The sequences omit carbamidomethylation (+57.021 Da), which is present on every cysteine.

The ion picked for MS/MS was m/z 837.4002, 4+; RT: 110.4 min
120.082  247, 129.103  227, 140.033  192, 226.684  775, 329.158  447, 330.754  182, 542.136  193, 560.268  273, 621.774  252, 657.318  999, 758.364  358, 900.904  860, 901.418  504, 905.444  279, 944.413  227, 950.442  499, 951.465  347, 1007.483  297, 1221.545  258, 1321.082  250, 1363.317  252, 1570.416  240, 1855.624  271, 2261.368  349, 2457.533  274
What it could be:
1. SSNLNHYGMTHVASVSDVLLDNSFTPPCQR (0.90)
Modifications: only the fixed ones
Elemental formula: C142H220N42O48S2
Monoisotopic mass: 3345.5507 Da
Precursor error: +6.3 ppm
Intensity explained: 49%
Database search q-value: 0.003
From protein: Acetyl-CoA carboxylase 1 (ACACA, Q13085)
Taxon: Homo sapiens
Precursor neutral mass: 3345.572 Da
Specificity: one end was not made by the enzyme
Explained peaks:
- y4, 560.27
- y5, 657.32
- y5 2+, 329.16
- y6, 758.36
- y7, 905.44
- y10, 1221.55
- b11 2+, 621.77
- b17 2+, 900.90
- b18 2+, 950.44
- F immonium, 120.08

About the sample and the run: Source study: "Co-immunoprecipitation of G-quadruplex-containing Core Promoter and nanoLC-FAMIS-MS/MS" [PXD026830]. The specimen is from Homo sapiens. Recorded for this sample: strain: HEK293T; material: nuclear extract; extract: pull-down with biotinylated G4-containing core promoter DNA; treatment: vehicle (DMSO). Digestion was done with trypsin. For these measurements the instrument was Orbitrap Exploris 480 and fragmentation was done by HCD.